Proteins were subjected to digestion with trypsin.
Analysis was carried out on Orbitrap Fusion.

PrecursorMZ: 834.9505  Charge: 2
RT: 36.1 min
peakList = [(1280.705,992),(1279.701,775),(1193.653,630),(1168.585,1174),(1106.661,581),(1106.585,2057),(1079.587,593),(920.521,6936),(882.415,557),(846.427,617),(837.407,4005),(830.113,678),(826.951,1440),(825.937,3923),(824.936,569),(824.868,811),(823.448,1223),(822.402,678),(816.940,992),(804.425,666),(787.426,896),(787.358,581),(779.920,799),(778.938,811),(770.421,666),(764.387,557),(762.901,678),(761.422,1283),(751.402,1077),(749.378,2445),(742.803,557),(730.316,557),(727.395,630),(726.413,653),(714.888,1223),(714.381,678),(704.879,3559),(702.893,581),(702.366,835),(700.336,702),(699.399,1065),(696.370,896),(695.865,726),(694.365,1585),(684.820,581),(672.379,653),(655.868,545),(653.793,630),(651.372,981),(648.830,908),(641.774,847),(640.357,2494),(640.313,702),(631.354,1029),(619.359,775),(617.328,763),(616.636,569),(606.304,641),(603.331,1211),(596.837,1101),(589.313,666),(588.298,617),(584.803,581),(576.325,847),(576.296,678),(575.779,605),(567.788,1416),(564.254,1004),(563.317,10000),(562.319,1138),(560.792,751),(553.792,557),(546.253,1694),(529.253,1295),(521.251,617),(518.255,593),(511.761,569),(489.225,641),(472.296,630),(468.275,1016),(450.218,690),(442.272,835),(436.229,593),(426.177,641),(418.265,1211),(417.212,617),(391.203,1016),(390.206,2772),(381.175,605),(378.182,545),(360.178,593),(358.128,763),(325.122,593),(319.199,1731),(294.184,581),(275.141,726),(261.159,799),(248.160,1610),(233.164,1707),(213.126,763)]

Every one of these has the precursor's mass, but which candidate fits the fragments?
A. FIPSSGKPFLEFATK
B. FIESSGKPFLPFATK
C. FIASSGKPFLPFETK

The answer is B. Matched b and y ions by option: 5 for A, 15 for B and 4 for C.

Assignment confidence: firm
Marked peaks:
- y_5, 563.317
- y_8, 920.521
- parent-H2O++, 825.937
- y_13++, 704.879
- b_3, 390.206
- y_12++, 640.357
- b_7, 749.378
- b_10, 1106.585
- y_3, 319.199
- a_2, 233.164
- b_5-H2O, 546.253
- y_2, 248.160
- y_14++, 761.422
- y_11++, 596.837
- y_12-H2O++, 631.354
- y_12 13C, 1280.705
- y_13-NH3++, 696.370
- b_13-H2O++, 702.366
- b_2, 261.159
- y_12, 1279.701
- y_13-H2O++, 695.865
- int. PFAT, 417.212
- b_8, 846.427
- b_10++, 553.792